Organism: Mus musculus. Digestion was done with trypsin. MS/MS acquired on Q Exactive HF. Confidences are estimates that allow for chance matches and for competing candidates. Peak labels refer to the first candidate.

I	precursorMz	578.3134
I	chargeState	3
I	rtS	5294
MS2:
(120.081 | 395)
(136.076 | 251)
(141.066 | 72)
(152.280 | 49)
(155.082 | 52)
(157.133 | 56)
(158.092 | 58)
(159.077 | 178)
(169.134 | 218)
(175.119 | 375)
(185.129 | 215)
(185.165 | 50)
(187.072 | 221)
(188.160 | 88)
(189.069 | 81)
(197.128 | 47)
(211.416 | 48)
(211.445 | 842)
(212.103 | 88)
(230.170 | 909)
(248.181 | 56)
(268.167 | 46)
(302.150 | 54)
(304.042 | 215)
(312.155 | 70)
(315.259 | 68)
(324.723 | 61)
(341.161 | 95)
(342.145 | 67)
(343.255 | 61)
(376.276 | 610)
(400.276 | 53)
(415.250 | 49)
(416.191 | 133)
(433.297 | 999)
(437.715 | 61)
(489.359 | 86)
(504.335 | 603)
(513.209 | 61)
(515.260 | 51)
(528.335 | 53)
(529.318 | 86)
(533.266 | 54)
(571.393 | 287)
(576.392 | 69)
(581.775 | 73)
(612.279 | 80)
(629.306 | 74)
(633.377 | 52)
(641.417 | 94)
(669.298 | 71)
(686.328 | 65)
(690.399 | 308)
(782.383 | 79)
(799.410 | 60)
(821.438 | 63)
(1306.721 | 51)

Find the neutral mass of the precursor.
1731.918 Da, i.e. (m/z − 1.00728) × 3.

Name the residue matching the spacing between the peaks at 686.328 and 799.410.
The residue mass of leucine or isoleucine (L/I) is 113.084, which matches the gap of 113.082.

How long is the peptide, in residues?
15 residues.

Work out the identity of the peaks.
376.276 -> y1 +K[+229.1629] | 433.297 -> y2 +G | 504.335 -> y3 +A | 633.377 -> y4 +E | 690.399 -> y5 +G | 821.438 -> y6 +M | 212.103 -> b2 +NP | 416.191 -> b4 +FG | 629.306 -> b6 +NV | 686.328 -> b7 +G | 799.410 -> b8 +L | 341.161 -> b3-18 | 342.145 -> b3-17 | 513.209 -> b5-17 | 612.279 -> b6-17 | 669.298 -> b7-17 | 782.383 -> b8-17 | 159.077 -> GE-28 internal | 187.072 -> GE internal | 189.069 -> MG internal | 302.150 -> PFG internal | 515.260 -> PFGNV internal | 120.081 -> imm F | 230.170 -> whole tag

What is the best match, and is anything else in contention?
NPFGNVGLLMGEAGK[+229.1629] (confidence 0.99)

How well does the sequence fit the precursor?
The mass error is +0.2 ppm, as the calculated m/z is 578.3133.

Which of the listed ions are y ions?
y1, y2, y3, y4, y5 and y6.